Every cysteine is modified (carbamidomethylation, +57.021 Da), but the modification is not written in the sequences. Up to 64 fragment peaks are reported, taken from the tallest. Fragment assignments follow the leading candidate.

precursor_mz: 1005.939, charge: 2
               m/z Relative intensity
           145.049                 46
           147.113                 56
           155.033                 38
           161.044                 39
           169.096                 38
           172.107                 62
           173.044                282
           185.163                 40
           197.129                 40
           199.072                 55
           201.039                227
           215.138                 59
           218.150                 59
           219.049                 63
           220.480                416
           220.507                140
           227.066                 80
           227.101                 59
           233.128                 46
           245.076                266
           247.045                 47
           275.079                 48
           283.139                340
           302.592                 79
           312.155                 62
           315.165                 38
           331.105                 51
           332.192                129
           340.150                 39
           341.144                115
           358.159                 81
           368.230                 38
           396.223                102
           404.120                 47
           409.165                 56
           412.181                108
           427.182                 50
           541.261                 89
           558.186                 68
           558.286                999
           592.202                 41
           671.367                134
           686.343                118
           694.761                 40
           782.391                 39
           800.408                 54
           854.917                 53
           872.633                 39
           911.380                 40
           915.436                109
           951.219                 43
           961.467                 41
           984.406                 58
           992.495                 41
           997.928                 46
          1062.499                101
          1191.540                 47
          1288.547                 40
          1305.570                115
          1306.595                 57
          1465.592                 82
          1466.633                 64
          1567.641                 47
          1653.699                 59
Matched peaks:
m/z 147.113: y1
m/z 218.150: y2
m/z 227.066: b2-18
m/z 227.101: int PE
m/z 245.076: b2
m/z 275.079: int CN
m/z 315.165: y3-17
m/z 332.192: y3
m/z 340.150: b3-18
m/z 341.144: int PEN
m/z 358.159: b3
m/z 404.120: int CNE
m/z 412.181: int PENA
m/z 427.182: b4-18
m/z 541.261: y5-17
m/z 558.286: y5
m/z 671.367: y6
m/z 782.391: y7-18
m/z 800.408: y7
m/z 915.436: y8
m/z 1062.499: y9
m/z 1191.540: y10
m/z 1288.547: y11-17
m/z 1305.570: y11
m/z 1653.699: y14
Peptide matches:
  EDISTCNEFDELPENAK (0.99)
PTMs: only the fixed ones; Calculated monoisotopic mass: 2009.8524 Da; Matched intensity: 48%; Bonds covered: 12 of 16; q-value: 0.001; Measured neutral mass: 2009.863 Da; Order not fixed by the main ion series: E1-D2, S4-C6, P13-E14

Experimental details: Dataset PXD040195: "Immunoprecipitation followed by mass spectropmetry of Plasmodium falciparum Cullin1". The sample was taken from Plasmodium falciparum 3D7. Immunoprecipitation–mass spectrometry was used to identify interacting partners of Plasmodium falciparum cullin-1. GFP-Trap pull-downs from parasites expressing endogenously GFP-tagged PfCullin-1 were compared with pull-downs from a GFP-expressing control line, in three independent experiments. Sample details: material: parasite lysate (asexual erythrocytic stages); genotype: PfCullin-1 GFP knock-in; treatment: GFP-Trap immunoprecipitation; time: asynchronous culture; medium: RPMI 1640-albumax with human erythrocytes; extract: GFP-Trap eluate, in-gel tryptic digest. enzyme=trypsin. Spectra were acquired by HCD fragmentation; the instrument was Q Exactive HF.